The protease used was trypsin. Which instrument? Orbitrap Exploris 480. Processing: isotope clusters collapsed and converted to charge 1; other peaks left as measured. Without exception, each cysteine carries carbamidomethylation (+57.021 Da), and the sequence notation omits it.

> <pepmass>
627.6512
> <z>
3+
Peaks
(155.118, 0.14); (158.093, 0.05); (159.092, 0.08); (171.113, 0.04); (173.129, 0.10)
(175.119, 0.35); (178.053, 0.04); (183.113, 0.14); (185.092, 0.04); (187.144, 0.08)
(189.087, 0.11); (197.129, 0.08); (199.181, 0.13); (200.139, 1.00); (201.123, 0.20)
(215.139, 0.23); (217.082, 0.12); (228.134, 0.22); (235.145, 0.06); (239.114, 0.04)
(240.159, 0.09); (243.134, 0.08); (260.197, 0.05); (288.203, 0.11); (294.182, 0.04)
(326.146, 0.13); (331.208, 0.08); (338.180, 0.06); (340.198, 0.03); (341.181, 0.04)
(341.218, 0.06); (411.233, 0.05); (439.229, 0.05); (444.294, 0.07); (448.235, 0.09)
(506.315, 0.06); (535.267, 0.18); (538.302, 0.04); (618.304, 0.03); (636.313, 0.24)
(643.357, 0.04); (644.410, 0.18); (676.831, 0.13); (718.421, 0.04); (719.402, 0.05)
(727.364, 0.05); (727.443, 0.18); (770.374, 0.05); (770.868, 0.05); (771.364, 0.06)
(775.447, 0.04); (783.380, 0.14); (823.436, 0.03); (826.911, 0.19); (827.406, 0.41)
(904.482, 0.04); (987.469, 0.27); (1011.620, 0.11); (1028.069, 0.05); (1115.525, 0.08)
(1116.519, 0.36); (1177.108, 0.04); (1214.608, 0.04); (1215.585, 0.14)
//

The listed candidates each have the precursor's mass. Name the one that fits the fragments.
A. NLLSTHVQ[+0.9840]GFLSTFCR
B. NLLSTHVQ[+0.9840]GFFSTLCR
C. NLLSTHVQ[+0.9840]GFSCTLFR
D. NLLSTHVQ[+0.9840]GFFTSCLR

D - NLLSTHVQ[+0.9840]GFFTSCLR. Matched ions (b and y): 10 for A, 12 for B, 10 for C and 14 for D.

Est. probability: 98%
Peak assignments: 175.119 (y1), 288.203 (y2), 448.235 (y3), 535.267 (y4), 636.313 (y5), 783.380 (y6), 987.469 (y8), 1116.519 (y9), 1215.585 (y10), 676.831 (y11²⁺), 770.868 (y13²⁺), 827.406 (y14²⁺), 228.134 (b2), 341.218 (b3), 158.093 (y1-NH3), 618.304 (y5-H2O), 439.229 (b8-NH3²⁺), 200.139 (a2), 173.129 (internal LS-CO), 183.113 (internal LS-H2O), 189.087 (internal ST), 201.123 (internal LS), 239.114 (internal TH), 326.146 (internal STH), 338.180 (internal THV), 771.364 (y13²⁺+i)